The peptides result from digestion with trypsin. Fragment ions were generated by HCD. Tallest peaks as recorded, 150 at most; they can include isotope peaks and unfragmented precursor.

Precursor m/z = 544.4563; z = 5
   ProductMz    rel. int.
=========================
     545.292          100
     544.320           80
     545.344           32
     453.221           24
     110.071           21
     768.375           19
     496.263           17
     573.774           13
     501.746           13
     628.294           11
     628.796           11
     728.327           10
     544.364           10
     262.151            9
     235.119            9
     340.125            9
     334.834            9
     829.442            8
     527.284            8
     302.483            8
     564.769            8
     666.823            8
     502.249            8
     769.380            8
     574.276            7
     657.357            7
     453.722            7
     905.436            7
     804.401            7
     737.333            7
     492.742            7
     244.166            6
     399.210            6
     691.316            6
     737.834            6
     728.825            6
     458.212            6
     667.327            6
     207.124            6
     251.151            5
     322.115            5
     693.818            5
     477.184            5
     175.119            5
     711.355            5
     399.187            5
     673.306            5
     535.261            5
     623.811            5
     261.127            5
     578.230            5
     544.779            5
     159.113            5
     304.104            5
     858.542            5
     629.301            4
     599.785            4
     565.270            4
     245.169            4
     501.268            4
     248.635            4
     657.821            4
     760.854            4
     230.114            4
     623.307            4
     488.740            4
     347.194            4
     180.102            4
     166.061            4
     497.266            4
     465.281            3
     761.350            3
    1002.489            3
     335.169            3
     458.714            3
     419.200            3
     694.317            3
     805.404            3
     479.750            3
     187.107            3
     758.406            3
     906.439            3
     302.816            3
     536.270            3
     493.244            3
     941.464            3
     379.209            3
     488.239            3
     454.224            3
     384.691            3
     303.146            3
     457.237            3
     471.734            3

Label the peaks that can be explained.
110.071,Imm-H
159.113,internal SV-CO
175.119,y1+
187.107,internal SV
207.124,internal PH-CO
235.119,internal PH
248.635,y4++
251.151,internal LH
262.151,y2+
302.483,y8+++
302.816,y8+++ isotope
322.115,b3-H2O+
334.834,y9+++
335.169,y9+++ isotope
340.125,b3+
379.209,internal LHQ
384.691,y7++
399.210,y3+
419.200,b11+++
453.221,y8++
453.722,y8++ isotope
454.224,y8++ 2nd isotope
465.281,internal HTLL
477.184,b4+
492.742,y9-H2O++
493.244,y9-H2O++ isotope
496.263,y4+
497.266,y4+ isotope
501.746,y9++
502.249,y9++ isotope
535.261,b9++
564.769,y11-H2O++
565.270,y11-H2O++ isotope
573.774,y11++
574.276,y11++ isotope
578.230,b5+
599.785,b10++
623.307,y12++
623.811,y12++ isotope
628.294,b11++
628.796,b11++ isotope
629.301,b11++ 2nd isotope
657.821,y13-H2O++
666.823,y13++
667.327,y13++ isotope
673.306,b6-H2O+
691.316,b6+
693.818,b12++
694.317,b12++ isotope
711.355,y6+
728.327,b13-H2O++
728.825,b13-H2O++ isotope
737.333,b13++
737.834,b13++ isotope
760.854,y15++
761.350,y15++ isotope
768.375,y7+
769.380,y7+ isotope
804.401,b7+
805.404,b7+ isotope
905.436,y8+
906.439,y8+ isotope
941.464,b8+
1002.489,y9+

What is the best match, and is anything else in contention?
DSHHTLLHQEGMSVGSPHGSQPHSR, 99%

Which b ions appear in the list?
b3, b4, b5, b6, b7, b8, b9, b10, b11, b12 and b13.

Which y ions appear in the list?
y1, y2, y3, y4, y6, y7, y8, y9, y11, y12, y13 and y15.